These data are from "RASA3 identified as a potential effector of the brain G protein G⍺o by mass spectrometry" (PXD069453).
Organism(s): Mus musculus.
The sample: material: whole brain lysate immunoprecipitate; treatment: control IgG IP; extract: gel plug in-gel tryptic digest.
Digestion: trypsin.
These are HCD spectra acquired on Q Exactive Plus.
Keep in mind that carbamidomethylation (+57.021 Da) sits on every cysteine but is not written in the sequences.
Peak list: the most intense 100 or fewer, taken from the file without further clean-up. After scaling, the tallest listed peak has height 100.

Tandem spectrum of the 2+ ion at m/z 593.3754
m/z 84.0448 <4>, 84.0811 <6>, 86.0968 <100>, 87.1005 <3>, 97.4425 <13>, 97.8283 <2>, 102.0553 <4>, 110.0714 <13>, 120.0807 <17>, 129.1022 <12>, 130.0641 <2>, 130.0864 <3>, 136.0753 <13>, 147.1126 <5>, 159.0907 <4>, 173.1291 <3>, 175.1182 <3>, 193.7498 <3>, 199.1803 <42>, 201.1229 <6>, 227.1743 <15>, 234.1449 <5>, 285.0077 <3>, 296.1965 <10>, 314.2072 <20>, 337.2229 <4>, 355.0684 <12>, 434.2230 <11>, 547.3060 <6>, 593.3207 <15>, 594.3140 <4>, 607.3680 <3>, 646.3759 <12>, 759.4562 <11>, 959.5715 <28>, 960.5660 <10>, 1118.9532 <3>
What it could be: {"LLSLLVLAESK": "99%"}
Calculated mass: 1184.7380 Da
Bonds covered: 8 of 10
Source protein: Nesprin-1 (Syne1, Q6ZWR6)
Protein positions: 512-522
Protein's organism: Mus musculus
Order not fixed by the main ion series: A8-E9
Peak annotations:
* 84.04 = E-H2O immonium
* 84.08 = K-NH3 immonium
* 86.10 = L/I immonium
* 87.10 = L/I immonium isotope
* 102.06 = E immonium
* 129.10 = y1-H2O
* 130.09 = y1-NH3
* 147.11 = y1
* 173.13 = int(LS-CO)
* 199.18 = a2
* 201.12 = int(LS)
* 227.17 = b2
* 234.14 = y2
* 296.20 = b3-H2O
* 314.21 = b3
* 434.22 = y4
* 547.31 = y5
* 646.38 = y6
* 759.46 = y7
* 959.57 = y9